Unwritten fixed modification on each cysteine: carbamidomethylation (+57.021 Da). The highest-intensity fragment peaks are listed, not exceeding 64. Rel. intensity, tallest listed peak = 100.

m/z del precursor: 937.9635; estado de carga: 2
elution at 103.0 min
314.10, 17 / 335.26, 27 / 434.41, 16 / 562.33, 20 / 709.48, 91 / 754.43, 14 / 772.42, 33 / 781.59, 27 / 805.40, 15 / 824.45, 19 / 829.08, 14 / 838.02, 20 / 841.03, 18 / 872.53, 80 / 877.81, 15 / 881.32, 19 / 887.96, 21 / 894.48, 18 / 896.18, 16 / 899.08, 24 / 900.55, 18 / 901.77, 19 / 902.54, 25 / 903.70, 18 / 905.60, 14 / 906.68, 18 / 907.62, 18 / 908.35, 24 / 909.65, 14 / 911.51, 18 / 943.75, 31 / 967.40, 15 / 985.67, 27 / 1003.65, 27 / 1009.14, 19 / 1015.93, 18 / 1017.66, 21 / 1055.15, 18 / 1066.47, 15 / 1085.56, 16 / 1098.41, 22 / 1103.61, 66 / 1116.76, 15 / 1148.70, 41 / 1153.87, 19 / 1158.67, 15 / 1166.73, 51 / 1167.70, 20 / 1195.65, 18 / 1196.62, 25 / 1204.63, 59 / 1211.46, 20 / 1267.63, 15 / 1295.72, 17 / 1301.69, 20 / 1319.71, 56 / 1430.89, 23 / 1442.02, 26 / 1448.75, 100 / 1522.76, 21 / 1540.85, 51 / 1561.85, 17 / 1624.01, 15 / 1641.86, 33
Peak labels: y3+ = 335.26; y4+ = 434.41; y5+ = 562.33; y6+ = 709.48; y7+ = 872.53; y8+ = 943.75; y9+ = 1103.61; y10+ = 1204.63; y11+ = 1319.71; y12+ = 1448.75; y13+ = 1561.85; y13++ = 781.59; y14++ = 838.02; y15++ = 894.48; b7+ = 772.42; b9+ = 1003.65; b10+ = 1166.73; b13+ = 1540.85; b14+ = 1641.86; y9-H2O+ = 1085.56; y11-H2O+ = 1301.69; b7-H2O+ = 754.43; b10-H2O+ = 1148.70; b11-H2O+ = 1295.72; b13-H2O+ = 1522.76; b10+ iso1 = 1167.70
Candidate: SILIEDTCAYFQVTSK, 0.99
PTMs: only the fixed ones; Formula: C83H131N19O28S; Theoretical neutral mass: 1873.9132 Da; Mass error: -0.4 ppm; Cleavages seen: 14 of 15; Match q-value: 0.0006; Residues whose order the peaks leave open: S15-K16

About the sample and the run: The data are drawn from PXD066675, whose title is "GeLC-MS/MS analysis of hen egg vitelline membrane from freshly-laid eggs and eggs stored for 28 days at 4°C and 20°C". The analysed material came from Gallus gallus. Recorded for this sample: strain: Lohmann Tradition laying hens; material: egg vitelline membrane; time: 0 days (freshly laid); treatment: none (freshly laid). The sample was digested using trypsin. These spectra were measured on LTQ Orbitrap Velos. Fragment tolerance: 0.5 m/z.